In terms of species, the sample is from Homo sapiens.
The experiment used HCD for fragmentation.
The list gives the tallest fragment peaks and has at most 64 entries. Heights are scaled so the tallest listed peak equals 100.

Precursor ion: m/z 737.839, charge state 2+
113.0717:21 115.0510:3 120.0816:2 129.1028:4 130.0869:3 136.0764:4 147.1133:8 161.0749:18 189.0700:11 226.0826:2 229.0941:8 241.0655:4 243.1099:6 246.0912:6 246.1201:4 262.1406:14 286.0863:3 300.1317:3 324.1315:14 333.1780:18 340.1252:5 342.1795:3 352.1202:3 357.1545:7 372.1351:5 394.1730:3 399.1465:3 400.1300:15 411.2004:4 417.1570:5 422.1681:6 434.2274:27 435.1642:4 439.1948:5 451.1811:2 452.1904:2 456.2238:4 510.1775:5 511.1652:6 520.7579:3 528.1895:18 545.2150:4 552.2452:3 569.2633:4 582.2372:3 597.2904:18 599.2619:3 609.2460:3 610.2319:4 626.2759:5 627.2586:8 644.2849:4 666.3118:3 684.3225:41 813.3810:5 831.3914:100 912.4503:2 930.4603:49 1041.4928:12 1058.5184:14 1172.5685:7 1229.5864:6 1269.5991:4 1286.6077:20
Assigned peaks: y1 147.1133 | y2 262.1406 | y3 333.1780 | y4 434.2274 | y5 597.2904 | y6 684.3225 | y7 831.3914 | y8 930.4603 | y9 1058.5184 | y10 1172.5685 | y11 1229.5864 | y12 1286.6077 | b2 189.0700 | b3 246.0912 | b5 417.1570 | b6 545.2150 | b7 644.2849 | y1-H2O 129.1028 | y1-NH3 130.0869 | y6-H2O 666.3118 | y7-H2O 813.3810 | y8-H2O 912.4503 | y9-NH3 1041.4928 | y9-H2O++ 520.7579 | b5-H2O 399.1465 | b5-NH3 400.1300 | b6-NH3 528.1895 | b7-H2O 626.2759 | b7-NH3 627.2586 | a2 161.0749 | internal GG 115.0510 | internal GGN 229.0941 | internal NQ 243.1099 | internal GNQ 300.1317 | internal NQV 342.1795 | internal GGNQ 357.1545 | internal YTAN[Deamidated] 451.1811 | imm. F 120.0816 | imm. Y 136.0764
Best match: GMGGNQVFSYTAN[Deamidated]K
Reliability: 0.99
Theoretical neutral mass: 1473.6558 Da
Bonds covered: 12 of 13
Protein: Polypeptide N-acetylgalactosaminyltransferase 1 (GALNT1, Q10472)
Location: 461-474
Organism: Homo sapiens
Measured neutral mass: 1473.663 Da
Stretches of unproven order: G1-M2